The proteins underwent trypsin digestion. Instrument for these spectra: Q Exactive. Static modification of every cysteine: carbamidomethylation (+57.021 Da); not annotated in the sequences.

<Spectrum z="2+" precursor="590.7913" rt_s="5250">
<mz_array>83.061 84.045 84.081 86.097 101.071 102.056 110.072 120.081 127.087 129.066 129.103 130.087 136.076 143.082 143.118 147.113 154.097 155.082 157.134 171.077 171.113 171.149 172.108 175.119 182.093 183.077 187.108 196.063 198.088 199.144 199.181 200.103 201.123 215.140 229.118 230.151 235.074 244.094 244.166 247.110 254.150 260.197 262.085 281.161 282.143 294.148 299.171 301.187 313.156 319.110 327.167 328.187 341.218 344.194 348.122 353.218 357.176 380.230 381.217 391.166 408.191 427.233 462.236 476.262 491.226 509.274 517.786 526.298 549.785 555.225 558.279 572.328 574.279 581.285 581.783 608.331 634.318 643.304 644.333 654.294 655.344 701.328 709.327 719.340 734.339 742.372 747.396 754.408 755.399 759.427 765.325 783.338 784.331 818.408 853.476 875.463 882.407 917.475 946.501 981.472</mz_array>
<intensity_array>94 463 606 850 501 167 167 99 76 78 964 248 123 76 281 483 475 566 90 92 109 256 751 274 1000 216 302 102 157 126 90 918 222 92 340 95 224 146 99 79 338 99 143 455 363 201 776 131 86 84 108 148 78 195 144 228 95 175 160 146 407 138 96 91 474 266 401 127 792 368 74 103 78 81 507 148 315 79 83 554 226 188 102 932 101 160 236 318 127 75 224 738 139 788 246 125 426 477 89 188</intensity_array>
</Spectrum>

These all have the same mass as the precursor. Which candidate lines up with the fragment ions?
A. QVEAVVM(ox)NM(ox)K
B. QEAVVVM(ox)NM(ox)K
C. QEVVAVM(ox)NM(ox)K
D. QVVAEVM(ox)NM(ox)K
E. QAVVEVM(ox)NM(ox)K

E, that is, QAVVEVM(ox)NM(ox)K. Match counts for b and y ions: 6 for A, 6 for B, 7 for C, 6 for D and 10 for E.

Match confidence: high, 99%
Fragment matches: 84.045 immonium E-H2O, 84.081 immonium K-NH3, 101.071 a1, 102.056 immonium E, 129.103 y1-H2O, 130.087 y1-NH3, 147.113 y1, 172.108 a2, 182.093 b2-H2O, 183.077 b2-NH3, 200.103 b2, 230.151 y2-CH4SO, 281.161 b3-H2O, 282.143 b3-NH3, 294.148 y2, 299.171 b3, 328.187 int VVE, 344.194 y3-CH4SO, 380.230 b4-H2O, 381.217 b4-NH3, 391.166 y3-NH3, 408.191 y3, 491.226 y4-CH4SO, 509.274 b5-H2O, 555.225 y4, 581.783 parent-H2O++, 654.294 y5, 719.340 y6-CH4SO, 765.325 y6-H2O, 783.338 y6, 818.408 y7-CH4SO, 882.407 y7, 917.475 y8-CH4SO, 981.472 y8